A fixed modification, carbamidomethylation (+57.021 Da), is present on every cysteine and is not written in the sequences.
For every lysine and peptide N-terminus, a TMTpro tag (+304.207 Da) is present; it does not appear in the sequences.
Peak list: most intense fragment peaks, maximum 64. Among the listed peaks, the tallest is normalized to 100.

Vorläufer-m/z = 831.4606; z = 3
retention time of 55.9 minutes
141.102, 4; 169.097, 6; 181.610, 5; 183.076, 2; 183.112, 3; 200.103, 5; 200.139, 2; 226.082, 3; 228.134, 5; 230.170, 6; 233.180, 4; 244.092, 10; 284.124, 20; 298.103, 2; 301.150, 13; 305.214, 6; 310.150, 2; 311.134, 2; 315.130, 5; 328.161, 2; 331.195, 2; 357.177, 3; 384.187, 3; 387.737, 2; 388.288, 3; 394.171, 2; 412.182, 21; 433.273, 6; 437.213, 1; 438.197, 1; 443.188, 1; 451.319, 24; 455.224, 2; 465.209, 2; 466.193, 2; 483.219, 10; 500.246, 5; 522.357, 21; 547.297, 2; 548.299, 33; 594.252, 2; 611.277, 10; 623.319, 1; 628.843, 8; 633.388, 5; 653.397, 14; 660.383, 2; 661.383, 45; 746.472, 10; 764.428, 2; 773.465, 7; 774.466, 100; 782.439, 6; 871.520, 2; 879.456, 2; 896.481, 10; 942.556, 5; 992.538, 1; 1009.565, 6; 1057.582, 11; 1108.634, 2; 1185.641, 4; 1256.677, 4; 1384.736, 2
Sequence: QDLLPADQAQVLNEMAK (confidence 99%)
Mods: only the fixed ones
Chemical formula: C96[13C]14H184N24[15N]4O34S
Calculated monoisotopic mass: 2491.3602 Da
Share of listed intensity explained: 83%
Species: Homo sapiens
Stretches of unproven order: none
Peak identities: b4 (774.466); b3 (661.383); b2 (548.299); y1 (451.319); internal PADQ (412.182); y2 (522.357); internal PAD (284.124); y3 (653.397); b7 (1057.582); internal DQ (244.092); y5 (896.481); a4 (746.472); internal PADQA (483.219); internal PADQAQ (611.277); internal PA (169.097); y4 (782.439); b1 (433.273); y6 (1009.565); cleaved tag (305.214); b6 (942.556); a3 (633.388); internal ADQ (315.130); internal QV (228.134); internal QA (200.103); b8 (1185.641); b9 (1256.677); internal PA-CO (141.102); internal LNE (357.177); internal QV-CO (200.139); y4-H2O (764.428); internal QAQ (328.161); y5-NH3 (879.456); b10 (1384.736); y7 (1108.634); b5 (871.520); y6-NH3 (992.538); internal DQAQ (443.188)

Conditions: Source species: Homo sapiens. Recorded for this sample: material: Merkel cell carcinoma cells. Digest: trypsin. Spectra were acquired by HCD fragmentation; the instrument was Orbitrap Eclipse.